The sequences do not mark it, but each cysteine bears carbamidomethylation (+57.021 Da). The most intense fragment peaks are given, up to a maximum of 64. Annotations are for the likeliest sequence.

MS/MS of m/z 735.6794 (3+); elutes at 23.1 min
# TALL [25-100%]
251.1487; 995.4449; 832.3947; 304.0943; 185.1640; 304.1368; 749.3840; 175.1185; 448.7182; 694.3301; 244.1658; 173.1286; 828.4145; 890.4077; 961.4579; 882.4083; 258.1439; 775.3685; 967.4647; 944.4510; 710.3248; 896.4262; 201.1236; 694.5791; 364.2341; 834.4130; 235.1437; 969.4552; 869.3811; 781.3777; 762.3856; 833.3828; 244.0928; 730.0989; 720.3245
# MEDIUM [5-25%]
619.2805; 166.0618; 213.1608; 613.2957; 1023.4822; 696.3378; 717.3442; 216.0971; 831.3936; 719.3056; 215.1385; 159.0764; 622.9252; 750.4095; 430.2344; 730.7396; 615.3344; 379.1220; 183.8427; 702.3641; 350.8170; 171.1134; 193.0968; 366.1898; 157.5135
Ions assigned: 781.38 [y6], 882.41 [y7 +T], 251.15 [b2 +LH], 364.23 [b3 +I], 749.38 [b7], 896.43 [b8 +M[Oxidation]], 448.72 [b8(2+)], 967.46 [b9 +A], 258.14 [y2-18], 869.38 [y15-17(2+)], 366.19 [b7-18(2+)]
Top candidate: LHISPSNM[Oxidation]ANQNTNDYLEK (probable)
Chemical formula: C92H145N27O34S
Precursor mass error: -0.2 ppm
Intensity explained: 22%
Precursor neutral mass: 2204.016 Da
Order not shown by the fragments: L1-H2, S4-N7, N10-N12, N14-K19

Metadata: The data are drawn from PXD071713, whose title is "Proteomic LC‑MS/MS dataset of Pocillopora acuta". The analysed material came from Pocillopora acuta. Experimental condition: material: whole larvae (pool of 10); time: stage 4 settler. The proteins had been digested by trypsin. MS2 spectra: HCD, acquired on Q Exactive HF.